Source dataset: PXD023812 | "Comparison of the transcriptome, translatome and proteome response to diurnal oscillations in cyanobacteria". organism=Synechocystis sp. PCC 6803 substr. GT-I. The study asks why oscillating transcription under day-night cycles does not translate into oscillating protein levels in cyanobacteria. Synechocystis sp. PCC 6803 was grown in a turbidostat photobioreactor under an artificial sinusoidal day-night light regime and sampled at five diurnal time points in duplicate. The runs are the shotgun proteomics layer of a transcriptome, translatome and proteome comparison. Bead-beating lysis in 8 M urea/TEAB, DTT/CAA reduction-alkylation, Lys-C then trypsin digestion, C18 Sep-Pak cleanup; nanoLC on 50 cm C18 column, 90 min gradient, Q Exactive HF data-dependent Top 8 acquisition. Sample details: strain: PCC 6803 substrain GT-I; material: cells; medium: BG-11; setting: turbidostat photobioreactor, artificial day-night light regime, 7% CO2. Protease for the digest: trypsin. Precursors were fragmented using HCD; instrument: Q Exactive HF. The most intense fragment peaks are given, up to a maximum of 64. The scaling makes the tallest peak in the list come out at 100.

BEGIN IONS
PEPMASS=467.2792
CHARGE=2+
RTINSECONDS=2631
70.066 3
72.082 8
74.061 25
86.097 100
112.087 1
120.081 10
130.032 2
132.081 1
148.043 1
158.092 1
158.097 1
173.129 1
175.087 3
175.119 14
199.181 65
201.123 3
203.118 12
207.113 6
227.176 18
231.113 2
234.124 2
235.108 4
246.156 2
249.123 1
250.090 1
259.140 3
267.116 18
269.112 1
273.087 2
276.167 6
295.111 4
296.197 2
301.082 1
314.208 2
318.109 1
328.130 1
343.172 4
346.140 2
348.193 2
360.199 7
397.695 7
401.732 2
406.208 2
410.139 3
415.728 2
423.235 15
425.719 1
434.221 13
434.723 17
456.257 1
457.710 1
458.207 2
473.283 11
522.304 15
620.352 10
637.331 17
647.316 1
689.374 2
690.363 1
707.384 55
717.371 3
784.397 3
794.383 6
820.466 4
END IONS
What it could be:
  LLSFINAR (prob. 0.99)
Modifications: none
Molecular formula: C43H72N12O11
Calculated monoisotopic mass: 932.5444 Da
Precursor error: -0.5 ppm
Matched intensity: 61%
Cleavages seen: 7 of 7
From protein: Small ribosomal subunit protein uS15 (rpsO, P72866)
Residues: 66-73
Organism: Synechocystis sp.
Order not shown by the fragments: none
Annotated peaks: 175.119 [y1], 246.156 [y2], 360.199 [y3], 473.283 [y4], 620.352 [y5], 707.384 [y6], 820.466 [y7], 227.176 [b2], 314.208 [b3], 158.092 [y1-17], 343.172 [y3-17], 456.257 [y4-17], 689.374 [y6-18], 690.363 [y6-17], 401.732 [y7-18^2], 296.197 [b3-18], 199.181 [a2], 173.129 [internal LS-28], 201.123 [internal LS], 207.113 [internal SF-28], 235.108 [internal SF], 348.193 [internal LSF], 86.097 [immonium L/I], 112.087 [immonium R-17], 120.081 [immonium F]
Likely also present: M(+15.99)FDVFTR (2+, m/z 466.22): 276.167 [y2], 295.111 [b2], 410.139 [b3], 423.235 [y3], 522.304 [y4], 637.331 [y5], 784.397 [y6]